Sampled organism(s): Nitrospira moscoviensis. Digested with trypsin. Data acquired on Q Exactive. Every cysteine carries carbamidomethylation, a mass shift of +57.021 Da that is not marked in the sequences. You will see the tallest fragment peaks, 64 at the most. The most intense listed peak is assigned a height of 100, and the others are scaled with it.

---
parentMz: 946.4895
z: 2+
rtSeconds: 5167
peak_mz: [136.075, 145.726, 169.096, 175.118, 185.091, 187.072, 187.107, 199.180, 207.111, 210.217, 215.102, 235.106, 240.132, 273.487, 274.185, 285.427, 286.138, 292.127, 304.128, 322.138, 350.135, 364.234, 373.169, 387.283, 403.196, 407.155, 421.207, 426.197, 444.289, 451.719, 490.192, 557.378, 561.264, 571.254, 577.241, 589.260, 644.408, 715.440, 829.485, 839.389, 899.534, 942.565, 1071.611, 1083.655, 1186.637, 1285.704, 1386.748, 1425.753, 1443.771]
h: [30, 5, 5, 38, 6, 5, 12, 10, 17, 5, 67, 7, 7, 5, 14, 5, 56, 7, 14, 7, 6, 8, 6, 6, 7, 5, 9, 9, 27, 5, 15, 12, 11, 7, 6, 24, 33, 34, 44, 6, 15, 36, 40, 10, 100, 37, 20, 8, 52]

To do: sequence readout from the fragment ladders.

The 2+ precursor ion, m/z 946.4895, has neutral mass 1890.964 Da.

The y series goes from the C-terminus, and its starting value is water plus a proton (19.018):
y1 175.118: +156.100 = R
y2 274.185: +99.067 = V
y4 444.289: +170.104 = tentatively A + V, or G + L/I, order unknown
y5 557.378: +113.089 = L/I
y6 644.408: +87.030 = S
y7 715.440: +71.032 = A
y8 829.485: +114.045 = N
y9 942.565: +113.080 = L/I
y10 1071.611: +129.046 = E
y11 1186.637: +115.026 = D
y12 1285.704: +99.067 = V
y13 1386.748: +101.044 = T
y14 1443.771: +57.023 = G
Step from the final y ion to the whole peptide (MH+): 448.20 = a gap that this step does not resolve

In the b series, reading runs from the N-terminus and begins at a proton (1.007):
b2 215.102: +214.095 = tentatively D + V, order unknown
b3 286.138: +71.036 = A

Given the precursor mass, the b ion at 286.138 and the y ion at 1443.771 break bonds that are 163.07 apart: Y

These singly charged ions give only part of the sequence: <214.095>AYGTVDELNASL<170.104>VR. Leu and Ile weigh the same, so both are written L.

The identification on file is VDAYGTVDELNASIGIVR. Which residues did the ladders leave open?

VD accounts for the 214.095 gap (calc. 214.095).
GI accounts for the 170.104 gap (calc. 170.106).
Whole peptide: calculated 1890.969 Da, measured 1890.964.

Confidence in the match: 99%
Peak labels:
136.075,imm(Y)
175.118,y1
187.072,int(DA)
187.107,a2
207.111,int(AY-CO)
215.102,b2
235.106,int(AY)
274.185,y2
286.138,b3
292.127,int(AYG)
304.128,int(YGT-H2O)
322.138,int(YGT)
350.135,int(DAY)
373.169,int(GTVD)
407.155,int(DAYG)
421.207,int(YGTV)
444.289,y4
557.378,y5
589.260,b6-H2O
644.408,y6
715.440,y7
829.485,y8
942.565,y9
1071.611,y10
1186.637,y11
1285.704,y12
1386.748,y13
1425.753,y14-H2O
1443.771,y14